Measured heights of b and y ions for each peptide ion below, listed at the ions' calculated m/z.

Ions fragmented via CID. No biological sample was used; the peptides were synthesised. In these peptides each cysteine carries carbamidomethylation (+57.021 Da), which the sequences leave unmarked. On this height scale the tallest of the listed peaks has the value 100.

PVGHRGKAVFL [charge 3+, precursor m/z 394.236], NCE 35
	132.1019,6 "y1"
	197.1284,7 "b2"
	254.1499,1 "b3"
	274.1586,1 "b5²⁺"
	279.1703,10 "y2"
	317.6998,1 "y6²⁺"
	366.7168,2 "b7²⁺"
	378.2387,1 "y3"
	402.2354,2 "b8²⁺"
	449.2758,1 "y4"
	451.7696,23 "b9²⁺"
	464.2798,1 "y8²⁺"
	492.7905,100 "y9²⁺"
	525.3038,52 "b10²⁺"
	542.3247,43 "y10²⁺"
	547.3099,1 "b5"
	604.3314,1 "b6"
	634.3923,1 "y6"
	732.4264,1 "b7"
	790.4934,1 "y7"
	803.4635,1 "b8"

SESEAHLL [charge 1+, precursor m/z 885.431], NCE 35
	304.1139,1 "b3"
	382.2449,8 "y3"
	433.1565,1 "b4"
	453.2820,3 "y4"
	504.1936,1 "b5"
	582.3246,1 "y5"
	641.2526,35 "b6"
	669.3566,8 "y6"
	754.3366,100 "b7"
	798.3992,1 "y7"

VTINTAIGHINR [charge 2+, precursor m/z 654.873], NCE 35
	201.1234,2 "b2"
	289.1619,9 "y2"
	314.2074,1 "b3"
	355.2088,1 "y6²⁺"
	390.7274,1 "y7²⁺"
	402.2459,12 "y3"
	428.2504,3 "b4"
	441.2512,3 "y8²⁺"
	454.2534,1 "b9²⁺"
	498.2727,15 "y9²⁺"
	529.2980,3 "b5"
	539.3049,24 "y4"
	554.8147,57 "y10²⁺"
	596.3263,100 "y5"
	600.3351,9 "b6"
	605.3386,28 "y11²⁺"
	709.4104,56 "y6"
	713.4192,4 "b7"
	770.4407,2 "b8"
	780.4475,37 "y7"
	881.4952,26 "y8"
	907.4996,10 "b9"
	995.5381,24 "y9"
	1020.5837,10 "b10"
	1108.6222,8 "y10"
	1134.6266,5 "b11"
	1209.6698,1 "y11"

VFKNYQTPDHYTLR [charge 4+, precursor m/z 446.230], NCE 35
	144.6051,1 "y2²⁺"
	175.1190,1 "y1"
	188.1232,1 "b3²⁺"
	195.1290,1 "y3²⁺"
	230.4625,1 "y5³⁺"
	245.1446,1 "b4²⁺"
	247.1441,9 "b2"
	276.6606,3 "y4²⁺"
	288.2030,1 "y2"
	301.1557,3 "y7³⁺"
	326.6763,1 "b5²⁺"
	345.1901,8 "y5²⁺"
	375.2391,1 "b3"
	389.2507,6 "y3"
	390.7056,5 "b6²⁺"
	402.7036,1 "y6²⁺"
	410.8683,4 "b10³⁺"
	431.8789,6 "y10³⁺"
	465.2227,1 "b11³⁺"
	469.8932,1 "y11³⁺"
	489.2820,1 "b4"
	501.7538,27 "y8²⁺"
	512.5916,100 "y12³⁺"
	536.5999,1 "b13³⁺"
	547.2693,3 "b9²⁺"
	552.3140,7 "y4"
	565.7831,1 "y9²⁺"
	615.7988,2 "b10²⁺"
	647.3148,2 "y10²⁺"
	652.3453,1 "b5"
	689.3729,1 "y5"
	704.3362,11 "y11²⁺"
	747.8542,1 "b12²⁺"
	780.4039,1 "b6"
	804.3963,1 "b13²⁺"
	804.3999,1 "y6"
	881.4516,1 "b7"
	901.4526,1 "y7"
	978.5043,1 "b8"
	1002.5003,1 "y8"
	1093.5312,1 "b9"
	1130.5588,1 "y9"
	1293.6222,1 "y10"